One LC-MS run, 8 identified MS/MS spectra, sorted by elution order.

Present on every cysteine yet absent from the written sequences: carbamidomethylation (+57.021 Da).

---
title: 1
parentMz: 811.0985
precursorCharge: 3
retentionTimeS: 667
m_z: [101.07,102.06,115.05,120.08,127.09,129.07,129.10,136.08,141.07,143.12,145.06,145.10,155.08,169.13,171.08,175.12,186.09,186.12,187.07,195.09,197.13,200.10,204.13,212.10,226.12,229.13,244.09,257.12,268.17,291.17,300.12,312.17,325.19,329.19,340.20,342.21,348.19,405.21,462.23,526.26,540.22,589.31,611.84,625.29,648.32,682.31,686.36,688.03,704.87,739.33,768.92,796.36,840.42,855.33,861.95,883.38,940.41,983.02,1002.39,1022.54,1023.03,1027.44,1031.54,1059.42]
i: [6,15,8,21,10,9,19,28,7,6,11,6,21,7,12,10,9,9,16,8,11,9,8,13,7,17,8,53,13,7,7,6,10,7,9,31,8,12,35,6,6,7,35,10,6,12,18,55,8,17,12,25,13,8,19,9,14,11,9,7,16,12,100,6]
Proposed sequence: GAAGIPGGKGEKGEPGLRGEIGNPGR [high]
What each peak is: 1031.54 y21++; 257.12 b4; 611.84 y12++; 861.95 y17++; 229.13 a4; 1023.03 y21-NH3++; 102.06 imm E; 268.17 internal-GIP; 212.10 internal-PGG; 768.92 y15++; 983.02 y20++; 175.12 y1; 325.19 internal-GIPG; 129.07 b2; 200.10 b3; 340.20 internal-PGGK; 704.87 y14++; 329.19 y3; 1022.54 y21-H2O++; 101.07 a2; 312.17 y3-NH3; 526.26 internal-PGGKGE

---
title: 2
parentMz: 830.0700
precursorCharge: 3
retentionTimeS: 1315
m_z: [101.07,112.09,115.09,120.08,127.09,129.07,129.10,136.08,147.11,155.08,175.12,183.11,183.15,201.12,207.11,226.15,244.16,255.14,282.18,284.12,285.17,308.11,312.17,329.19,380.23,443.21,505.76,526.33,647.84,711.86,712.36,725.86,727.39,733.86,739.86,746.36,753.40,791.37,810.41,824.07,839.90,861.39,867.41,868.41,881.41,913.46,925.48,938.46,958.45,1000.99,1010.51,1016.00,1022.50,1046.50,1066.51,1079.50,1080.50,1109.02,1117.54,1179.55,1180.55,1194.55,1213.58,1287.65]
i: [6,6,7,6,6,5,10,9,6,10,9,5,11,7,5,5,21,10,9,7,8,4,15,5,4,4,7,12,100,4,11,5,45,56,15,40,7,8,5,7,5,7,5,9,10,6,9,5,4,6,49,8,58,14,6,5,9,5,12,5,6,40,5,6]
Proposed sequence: GASGPAGVRGPN[Deamidated]GDAGRPGEPGLMGPR [high]
What each peak is: 647.84 y13++; 1022.50 b12; 733.86 y15++; 1010.51 y10; 727.39 y7; 1194.55 b14; 312.17 y3-NH3; 739.86 b17++; 255.14 y2-NH3; 155.08 internal-GP; 881.41 b20++; 868.41 y18++; 175.12 y1; 1016.00 y21-NH3++; 285.17 internal-AGR; 791.37 y16++; 753.40 b9; 824.07 precursor-H2O+++; 505.76 y10++; 284.12 internal-PGE; 112.09 imm R-NH3; 101.07 a2; 127.09 internal-GP-CO; 913.46 y9; 329.19 y3; 129.07 b2; 839.90 y17++; 1109.02 b25++; 958.45 b22++; 443.21 y4-NH3

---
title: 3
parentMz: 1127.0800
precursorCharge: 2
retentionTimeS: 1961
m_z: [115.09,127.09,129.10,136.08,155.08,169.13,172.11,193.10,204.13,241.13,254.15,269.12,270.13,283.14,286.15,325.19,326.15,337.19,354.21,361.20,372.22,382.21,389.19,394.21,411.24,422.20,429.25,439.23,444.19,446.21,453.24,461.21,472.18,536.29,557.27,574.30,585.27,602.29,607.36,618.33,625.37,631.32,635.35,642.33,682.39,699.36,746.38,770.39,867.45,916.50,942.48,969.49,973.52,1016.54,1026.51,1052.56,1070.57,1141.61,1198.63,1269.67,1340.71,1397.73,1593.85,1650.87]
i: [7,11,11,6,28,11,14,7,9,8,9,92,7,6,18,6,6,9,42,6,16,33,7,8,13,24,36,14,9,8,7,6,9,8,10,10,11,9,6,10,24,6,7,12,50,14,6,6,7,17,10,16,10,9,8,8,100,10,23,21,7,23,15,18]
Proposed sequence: GYPGNIGPVGAAGAPGPHGPVGPAGK as its M+1 isotope [high]
What each peak is: 1070.57 y12; 269.12 internal-PGN; 682.39 y8; 354.21 y4-H2O; 429.25 y5; 382.21 internal-PGNI; 155.08 internal-PG; 625.37 y7; 1198.63 y14; 1397.73 y17; 1269.67 y15; 1650.87 y20; 916.50 y10; 372.22 y4; 1593.85 y19; 439.23 internal-PGNIG; 127.09 internal-PG-CO; 585.27 b6-NH3; 129.10 y1-H2O; 1141.61 y13; 574.30 a6; 973.52 y11; 204.13 y2; 472.18 b5-NH3; 602.29 b6; 1016.54 y24++; 254.15 internal-GPV; 446.21 internal-PGPHG; 536.29 internal-PGNIGP; 389.19 internal-PGPH; 193.10 a2; 1340.71 y16; 453.24 internal-PVGAAG; 136.08 imm Y; 283.14 internal-GAPG; 325.19 internal-PVGA

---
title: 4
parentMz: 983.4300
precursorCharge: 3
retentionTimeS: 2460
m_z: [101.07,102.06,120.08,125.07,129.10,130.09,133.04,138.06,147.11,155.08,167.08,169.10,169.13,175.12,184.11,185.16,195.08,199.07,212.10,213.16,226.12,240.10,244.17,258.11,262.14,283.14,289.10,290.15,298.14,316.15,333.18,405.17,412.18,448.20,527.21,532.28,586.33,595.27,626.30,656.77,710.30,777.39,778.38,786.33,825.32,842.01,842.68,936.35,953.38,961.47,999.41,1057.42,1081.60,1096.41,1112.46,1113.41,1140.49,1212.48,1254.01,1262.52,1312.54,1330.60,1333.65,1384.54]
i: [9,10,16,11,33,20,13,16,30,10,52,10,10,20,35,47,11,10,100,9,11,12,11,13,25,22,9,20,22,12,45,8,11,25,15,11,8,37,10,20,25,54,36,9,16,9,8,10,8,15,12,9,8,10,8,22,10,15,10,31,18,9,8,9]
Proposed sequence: LVPNPGQEDADRDGVGDVCQDDFDADK as its M+1 isotope [high]
What each peak is: 185.16 a2; 333.18 y3; 595.27 y5; 129.10 y1-H2O; 1262.52 y23++; 147.11 y1; 710.30 y6; 262.14 y2; 448.20 y4; 298.14 y5++; 283.14 internal-PGQ; 1113.41 y9; 130.09 y1-NH3; 825.32 y7; 120.08 imm F; 1212.48 y10; 527.21 internal-PGQED; 133.04 imm C(cam); 999.41 y18++; 316.15 y3-NH3; 412.18 internal-PGQE; 936.35 y8-NH3; 1254.01 y23-NH3++; 102.06 imm E; 213.16 b2; 101.07 imm Q; 1384.54 y12; 953.38 y8

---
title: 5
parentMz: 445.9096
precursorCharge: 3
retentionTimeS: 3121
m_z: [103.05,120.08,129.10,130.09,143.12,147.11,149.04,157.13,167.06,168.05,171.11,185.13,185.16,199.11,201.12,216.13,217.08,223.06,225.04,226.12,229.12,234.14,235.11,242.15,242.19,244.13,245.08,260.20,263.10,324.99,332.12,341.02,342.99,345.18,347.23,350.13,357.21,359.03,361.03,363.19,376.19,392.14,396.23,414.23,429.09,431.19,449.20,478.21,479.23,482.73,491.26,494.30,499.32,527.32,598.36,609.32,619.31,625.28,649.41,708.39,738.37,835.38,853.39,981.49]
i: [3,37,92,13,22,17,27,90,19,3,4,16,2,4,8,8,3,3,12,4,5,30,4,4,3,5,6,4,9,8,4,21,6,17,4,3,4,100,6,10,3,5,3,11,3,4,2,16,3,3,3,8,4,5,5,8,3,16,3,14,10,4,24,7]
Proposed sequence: ALGLKDIFDESK [very high]
What each peak is: 129.10 y1-H2O; 157.13 a2; 120.08 imm F; 234.14 y2; 853.39 y7; 143.12 internal-LG-CO; 345.18 y3-H2O; 147.11 y1; 625.28 y5; 478.21 y4; 185.13 b2; 130.09 y1-NH3; 414.23 internal-GLKD; 738.37 y6; 363.19 y3; 263.10 internal-FD; 201.12 internal-DI-CO; 216.13 y2-H2O; 981.49 y8; 245.08 internal-DE; 244.13 internal-KD; 229.12 internal-DI; 392.14 internal-FDE; 598.36 b6; 357.21 internal-LKD; 235.11 internal-FD-CO; 171.11 internal-LG; 242.15 b3; 835.38 y7-H2O; 242.19 internal-LK; 482.73 y8-NH3++; 217.08 internal-ES; 376.19 internal-DIF

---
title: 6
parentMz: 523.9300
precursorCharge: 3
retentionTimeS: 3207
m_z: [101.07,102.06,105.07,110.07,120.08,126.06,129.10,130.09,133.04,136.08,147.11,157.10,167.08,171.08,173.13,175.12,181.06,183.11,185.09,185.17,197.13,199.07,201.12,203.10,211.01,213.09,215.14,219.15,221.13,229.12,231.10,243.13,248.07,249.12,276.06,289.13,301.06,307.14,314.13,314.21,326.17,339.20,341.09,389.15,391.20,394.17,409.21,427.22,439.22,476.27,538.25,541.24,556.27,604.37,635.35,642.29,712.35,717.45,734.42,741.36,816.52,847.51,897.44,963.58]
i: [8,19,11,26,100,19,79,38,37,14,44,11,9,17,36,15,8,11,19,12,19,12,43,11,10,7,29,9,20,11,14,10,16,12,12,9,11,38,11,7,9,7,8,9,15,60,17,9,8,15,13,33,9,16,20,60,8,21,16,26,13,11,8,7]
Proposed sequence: ELTTEVGVVTFSCK [very high]
What each peak is: 120.08 imm F; 129.10 y1-H2O; 642.29 y5; 394.17 y3; 147.11 y1; 307.14 y2; 130.09 y1-NH3; 133.04 imm C(cam); 541.24 y4; 215.14 a2; 741.36 y6; 102.06 a1; 243.13 b2; 326.17 b3-H2O; 556.27 b5-H2O; 289.13 y2-H2O; 427.22 b4-H2O; 712.35 b7-H2O; 897.44 y8

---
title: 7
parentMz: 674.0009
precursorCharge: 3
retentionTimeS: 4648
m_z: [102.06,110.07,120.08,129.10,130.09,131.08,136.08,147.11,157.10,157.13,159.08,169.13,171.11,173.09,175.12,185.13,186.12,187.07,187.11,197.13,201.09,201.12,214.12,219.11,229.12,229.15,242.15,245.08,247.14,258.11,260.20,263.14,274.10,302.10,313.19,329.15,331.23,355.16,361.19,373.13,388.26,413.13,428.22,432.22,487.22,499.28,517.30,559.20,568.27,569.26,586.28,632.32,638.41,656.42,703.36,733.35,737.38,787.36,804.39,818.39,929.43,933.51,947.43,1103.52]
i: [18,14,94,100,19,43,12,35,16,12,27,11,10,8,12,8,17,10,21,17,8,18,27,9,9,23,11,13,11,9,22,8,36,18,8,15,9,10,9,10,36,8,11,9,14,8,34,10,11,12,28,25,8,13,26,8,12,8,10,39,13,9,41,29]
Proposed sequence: SADVNVFAIGVEDADEGALK [very high]
What each peak is: 129.10 y1-H2O; 120.08 imm F; 131.08 a2; 947.43 y9; 818.39 y8; 274.10 b3; 388.26 y4; 147.11 y1; 517.30 y5; 1103.52 y11; 586.28 b6; 214.12 internal-VN; 159.08 b2; 703.36 y7; 632.32 y6; 260.20 y2; 130.09 y1-NH3; 102.06 imm E; 201.12 internal-VE-CO; 302.10 internal-DAD; 186.12 internal-VN-CO; 157.10 internal-GV; 329.15 internal-DVN; 487.22 b5; 245.08 internal-ED; 929.43 y9-H2O; 157.13 internal-AI-CO; 569.26 b6-NH3; 428.22 internal-DVNV; 568.27 b6-H2O; 247.14 internal-VF; 242.15 internal-AIG; 804.39 b8; 355.16 b4-H2O; 187.07 internal-AD; 171.11 internal-IG; 219.11 internal-FA; 258.11 internal-EGA; 229.12 internal-VE; 432.22 internal-NVFA; 331.23 y3; 361.19 internal-NVF; 499.28 y5-H2O; 733.35 b7; 313.19 internal-VNV; 185.13 internal-AI; 787.36 b8-NH3

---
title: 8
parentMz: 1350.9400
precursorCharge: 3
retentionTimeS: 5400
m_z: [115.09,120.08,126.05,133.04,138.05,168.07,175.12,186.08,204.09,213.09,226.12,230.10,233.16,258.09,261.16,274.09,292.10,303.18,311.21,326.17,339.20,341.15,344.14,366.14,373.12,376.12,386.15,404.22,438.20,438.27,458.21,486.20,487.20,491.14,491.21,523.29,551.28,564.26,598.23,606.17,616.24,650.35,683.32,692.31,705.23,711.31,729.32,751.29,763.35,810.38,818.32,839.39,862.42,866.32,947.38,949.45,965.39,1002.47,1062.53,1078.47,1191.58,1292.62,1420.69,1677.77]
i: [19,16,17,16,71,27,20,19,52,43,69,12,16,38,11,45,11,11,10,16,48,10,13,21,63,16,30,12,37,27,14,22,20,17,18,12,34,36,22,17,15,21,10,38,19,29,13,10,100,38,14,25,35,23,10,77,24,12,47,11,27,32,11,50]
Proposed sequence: FIDDMEDVLCPDPQIVCPDLPCQTELSVAQCTQR as its M+1 isotope [high]
What each peak is: 763.35 y6; 949.45 y8; 373.12 internal-CPD; 1677.77 y14; 339.20 internal-PQI; 1062.53 y9; 692.31 y5; 438.20 internal-PDPQ; 564.26 y4; 862.42 y7; 551.28 internal-PDPQI; 1292.62 y11; 386.15 internal-PCQ; 711.31 internal-PDLPCQ; 1191.58 y10; 438.27 internal-PQIV; 839.39 y14++; 965.39 b8; 866.32 b7; 486.20 internal-LCPD; 650.35 internal-PDPQIV; 175.12 y1; 487.20 internal-PCQT; 491.21 b4; 491.14 internal-DDME; 133.04 imm C(cam); 120.08 imm F; 326.17 internal-PDL; 233.16 a2; 376.12 internal-DME; 616.24 internal-PCQTE; 344.14 internal-IDD; 729.32 internal-PCQTEL; 404.22 y3; 1420.69 y12; 1078.47 b9; 261.16 b2; 303.18 y2; 341.15 internal-DPQ; 947.38 b8-H2O; 751.29 b6

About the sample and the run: The sample was taken from Homo sapiens. Experimental condition: material: cell culture supernatant; extract: secreted protein fraction; treatment: interleukin 1-beta; method: data-dependent LC-MS/MS, Q Exactive, label-free. The peptides come from proteins digested with trypsin. The technique used to fragment the peptides was HCD.